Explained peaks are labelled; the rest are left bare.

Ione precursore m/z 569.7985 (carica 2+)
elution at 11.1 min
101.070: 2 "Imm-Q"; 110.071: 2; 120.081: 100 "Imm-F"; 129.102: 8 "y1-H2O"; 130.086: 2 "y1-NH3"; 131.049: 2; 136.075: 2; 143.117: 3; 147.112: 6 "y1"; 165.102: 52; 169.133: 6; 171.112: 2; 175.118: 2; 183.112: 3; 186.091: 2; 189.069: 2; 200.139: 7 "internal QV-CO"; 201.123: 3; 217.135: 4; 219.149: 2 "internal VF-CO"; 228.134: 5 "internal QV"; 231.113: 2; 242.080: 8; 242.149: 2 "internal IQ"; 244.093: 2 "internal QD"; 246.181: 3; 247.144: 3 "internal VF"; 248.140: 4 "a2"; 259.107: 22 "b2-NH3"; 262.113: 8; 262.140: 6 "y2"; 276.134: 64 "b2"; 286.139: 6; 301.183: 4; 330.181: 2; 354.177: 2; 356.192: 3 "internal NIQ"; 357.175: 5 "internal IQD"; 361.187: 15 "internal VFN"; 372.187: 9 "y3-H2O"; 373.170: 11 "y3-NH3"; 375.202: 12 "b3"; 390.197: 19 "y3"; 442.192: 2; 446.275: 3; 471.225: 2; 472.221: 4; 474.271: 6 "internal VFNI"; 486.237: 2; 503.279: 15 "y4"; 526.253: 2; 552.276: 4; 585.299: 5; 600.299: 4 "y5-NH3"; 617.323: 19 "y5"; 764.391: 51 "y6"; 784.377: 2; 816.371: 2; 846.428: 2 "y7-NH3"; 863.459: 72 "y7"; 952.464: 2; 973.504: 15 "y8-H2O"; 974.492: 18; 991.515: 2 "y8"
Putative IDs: {"FQVFNIQDK": 0.99}
Formula: C53H79N13O15
Calculated monoisotopic mass: 1137.5819 Da
Matched intensity: 75%
Cleavages seen: 8 of 8
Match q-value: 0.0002

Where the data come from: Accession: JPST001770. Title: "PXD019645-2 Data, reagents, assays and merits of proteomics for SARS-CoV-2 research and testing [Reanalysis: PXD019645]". Proteolysis was carried out with trypsin. Mass spectrometer: Orbitrap Fusion Lumos.